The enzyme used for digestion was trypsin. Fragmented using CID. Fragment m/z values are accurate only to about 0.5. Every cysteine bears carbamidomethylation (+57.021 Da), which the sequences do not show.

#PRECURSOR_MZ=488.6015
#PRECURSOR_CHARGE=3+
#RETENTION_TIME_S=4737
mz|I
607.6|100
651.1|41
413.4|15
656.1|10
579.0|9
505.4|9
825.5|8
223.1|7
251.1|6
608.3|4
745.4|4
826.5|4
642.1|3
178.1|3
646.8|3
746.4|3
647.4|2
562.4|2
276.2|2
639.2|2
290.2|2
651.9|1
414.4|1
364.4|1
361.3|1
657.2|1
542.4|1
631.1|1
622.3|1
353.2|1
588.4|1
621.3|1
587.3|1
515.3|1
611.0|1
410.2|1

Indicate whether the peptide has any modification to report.
None.

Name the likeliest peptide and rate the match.
YSGFALPADKPAVK (very high, 99%)

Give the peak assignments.
223.1 is a2, 251.1 is b2, 413.4 is y8 2+, 505.4 is y10 2+, 579.0 is y11 2+, 607.6 is y12 2+, 651.1 is y13 2+, 825.5 is y8, 826.5 is y8 iso1

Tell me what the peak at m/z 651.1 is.
The signal at m/z 651.1 corresponds to y13 2+, namely the last 13 residues (SGFALPADKPAVK), charge 2+.

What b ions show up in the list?
b2.